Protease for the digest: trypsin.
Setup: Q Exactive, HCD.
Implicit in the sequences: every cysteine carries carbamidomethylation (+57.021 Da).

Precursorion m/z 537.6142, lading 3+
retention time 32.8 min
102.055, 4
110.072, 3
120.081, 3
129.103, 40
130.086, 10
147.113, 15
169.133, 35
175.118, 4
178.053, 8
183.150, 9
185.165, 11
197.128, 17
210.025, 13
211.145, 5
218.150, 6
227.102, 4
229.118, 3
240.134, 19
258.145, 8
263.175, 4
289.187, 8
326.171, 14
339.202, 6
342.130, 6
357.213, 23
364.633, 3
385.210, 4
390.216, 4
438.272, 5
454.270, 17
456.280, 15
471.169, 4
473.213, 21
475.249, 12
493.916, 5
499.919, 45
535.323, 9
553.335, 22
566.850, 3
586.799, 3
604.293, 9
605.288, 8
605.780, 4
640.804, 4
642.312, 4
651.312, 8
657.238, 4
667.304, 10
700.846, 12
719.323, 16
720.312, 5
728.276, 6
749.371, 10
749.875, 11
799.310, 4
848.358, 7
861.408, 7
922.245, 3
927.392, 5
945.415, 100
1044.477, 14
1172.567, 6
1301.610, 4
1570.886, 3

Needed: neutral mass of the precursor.
That works out to 1609.821 Da: (m/z − 1.00728) × 3.

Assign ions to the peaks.
y1+ 147.113
y2+ 218.150
y3+ 289.187
y5+ 475.249
y6+ 604.293
y7+ 719.323
y8+ 848.358
y9+ 945.415
y9++ 473.213
y10+ 1044.477
y11+ 1172.567
y11++ 586.799
y12+ 1301.610
y12++ 651.312
y13++ 700.846
y14++ 749.371
y14+++ 499.919
b2+ 211.145
y1-H2O+ 129.103
y1-NH3+ 130.086
y9-H2O+ 927.392
y12-H2O++ 642.312
a2+ 183.150
int PVE 326.171
int VEK-H2O 339.202
int PED 342.130
int VEK 357.213
int VEKV 456.280
int PEDE 471.169
int PVEKV 553.335
int PEDEGE 657.238
immonium E 102.055
y14++ M+1 749.875

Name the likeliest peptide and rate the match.
IPVEKVPEDEGEAAK
ID confidence: 0.99